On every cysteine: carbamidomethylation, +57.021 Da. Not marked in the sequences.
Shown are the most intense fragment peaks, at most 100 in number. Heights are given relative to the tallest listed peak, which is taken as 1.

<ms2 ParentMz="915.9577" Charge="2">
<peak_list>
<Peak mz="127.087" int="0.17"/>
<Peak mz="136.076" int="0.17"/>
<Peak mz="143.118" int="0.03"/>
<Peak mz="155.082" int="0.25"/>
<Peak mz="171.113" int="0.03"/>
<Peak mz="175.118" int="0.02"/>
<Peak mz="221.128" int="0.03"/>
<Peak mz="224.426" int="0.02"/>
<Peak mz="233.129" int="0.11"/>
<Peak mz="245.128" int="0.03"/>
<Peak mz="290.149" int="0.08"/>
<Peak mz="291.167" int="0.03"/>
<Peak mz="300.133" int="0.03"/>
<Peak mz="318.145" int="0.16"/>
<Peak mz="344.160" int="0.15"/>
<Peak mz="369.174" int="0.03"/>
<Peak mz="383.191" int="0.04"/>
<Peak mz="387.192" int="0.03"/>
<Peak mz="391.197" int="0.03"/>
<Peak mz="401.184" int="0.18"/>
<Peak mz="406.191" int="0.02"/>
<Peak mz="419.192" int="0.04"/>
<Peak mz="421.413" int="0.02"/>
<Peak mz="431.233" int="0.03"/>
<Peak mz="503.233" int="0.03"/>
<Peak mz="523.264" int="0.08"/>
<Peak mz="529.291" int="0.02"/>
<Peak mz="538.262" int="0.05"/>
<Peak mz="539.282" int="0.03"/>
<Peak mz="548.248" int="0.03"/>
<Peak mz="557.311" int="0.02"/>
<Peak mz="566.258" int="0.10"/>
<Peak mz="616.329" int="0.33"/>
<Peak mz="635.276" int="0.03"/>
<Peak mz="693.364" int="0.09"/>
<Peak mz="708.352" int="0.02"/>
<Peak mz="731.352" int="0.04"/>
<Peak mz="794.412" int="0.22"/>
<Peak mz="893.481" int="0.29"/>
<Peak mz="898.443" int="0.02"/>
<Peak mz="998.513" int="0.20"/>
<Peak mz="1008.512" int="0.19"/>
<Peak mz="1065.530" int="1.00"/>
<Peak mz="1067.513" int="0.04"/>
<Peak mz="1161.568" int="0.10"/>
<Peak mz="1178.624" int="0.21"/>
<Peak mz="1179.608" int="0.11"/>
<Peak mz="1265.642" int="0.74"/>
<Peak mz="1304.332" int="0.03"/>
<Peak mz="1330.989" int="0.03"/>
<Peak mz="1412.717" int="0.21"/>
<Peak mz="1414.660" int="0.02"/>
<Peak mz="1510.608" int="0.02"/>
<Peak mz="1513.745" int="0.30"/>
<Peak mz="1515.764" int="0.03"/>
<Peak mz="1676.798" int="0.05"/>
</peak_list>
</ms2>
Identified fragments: y1 = 175.118; y4 = 523.264; y6 = 693.364; y7 = 794.412; y8 = 893.481; y9 = 1008.512; y10 = 1065.530; y11 = 1178.624; y12 = 1265.642; y13 = 1412.717; y14 = 1513.745; y15 = 1676.798; b2 = 155.082; b3 = 318.145; b4 = 419.192; b5 = 566.258; y11-NH3 = 1161.568; b3-H2O = 300.133; b4-H2O = 401.184; b5-H2O = 548.248; b6-H2O = 635.276; a2 = 127.087; a3 = 290.149; a4 = 391.197; a5 = 538.262; internal IG-CO = 143.118; internal IG = 171.113; imm. Y = 136.076
Proposed peptides:
  GPYTFSIGDVTGLGQYR: confident, 99%
PTMs: none
Formula: C83H123N21O26
Precursor error: +3.3 ppm
Matched intensity: 76%
Cleavages seen: 12 of 16
Order taken from the database: G1-P2, G12-L13, G14-Y16

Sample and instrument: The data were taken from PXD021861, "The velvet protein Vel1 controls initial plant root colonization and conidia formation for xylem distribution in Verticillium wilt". Derived from Verticillium dahliae JR2. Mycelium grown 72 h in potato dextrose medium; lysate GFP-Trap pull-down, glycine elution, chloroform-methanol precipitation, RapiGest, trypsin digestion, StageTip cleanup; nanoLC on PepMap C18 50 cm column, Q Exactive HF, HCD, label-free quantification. Sample details: strain: JR2; material: mycelium; medium: potato dextrose medium; time: 72 h growth; extract: GFP-Trap affinity pull-down. Protein digestion was performed with trypsin. Recorded on Q Exactive HF. Note that fragments of known charge are reported as if singly charged.